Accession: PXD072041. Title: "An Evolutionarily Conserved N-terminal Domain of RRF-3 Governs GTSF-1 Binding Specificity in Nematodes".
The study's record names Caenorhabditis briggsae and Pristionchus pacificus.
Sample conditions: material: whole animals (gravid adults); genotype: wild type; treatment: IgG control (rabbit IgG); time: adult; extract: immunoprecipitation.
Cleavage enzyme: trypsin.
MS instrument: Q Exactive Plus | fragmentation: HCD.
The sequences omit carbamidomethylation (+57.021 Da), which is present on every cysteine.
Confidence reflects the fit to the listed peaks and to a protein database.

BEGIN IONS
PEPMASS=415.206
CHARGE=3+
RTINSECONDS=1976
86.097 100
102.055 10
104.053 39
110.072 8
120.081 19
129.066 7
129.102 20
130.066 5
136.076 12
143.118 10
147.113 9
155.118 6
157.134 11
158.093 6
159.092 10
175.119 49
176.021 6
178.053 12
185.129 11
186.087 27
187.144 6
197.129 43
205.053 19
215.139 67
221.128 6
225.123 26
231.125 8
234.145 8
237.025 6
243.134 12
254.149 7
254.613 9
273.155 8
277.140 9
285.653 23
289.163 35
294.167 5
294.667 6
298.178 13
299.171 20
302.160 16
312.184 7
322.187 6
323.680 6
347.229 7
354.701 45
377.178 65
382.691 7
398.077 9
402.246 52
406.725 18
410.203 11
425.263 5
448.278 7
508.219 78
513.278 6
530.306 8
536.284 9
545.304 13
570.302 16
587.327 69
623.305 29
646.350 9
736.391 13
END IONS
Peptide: KHWGGGIMSDR, 90%
Molecular formula: C53H82N18O15S
Bonds covered: 4 of 10
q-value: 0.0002
Species: Pristionchus pacificus
Residues the ladder does not order: K1-G6, S9-D10
Assignments:
ion	m/z
immonium L/I	86.097
immonium M	104.053
immonium H	110.072
y1-NH3+	158.093
immonium W	159.092
y1+	175.119
y4++	254.613
y3+	377.178
y4+	508.219
b6+	623.305
b7+	736.391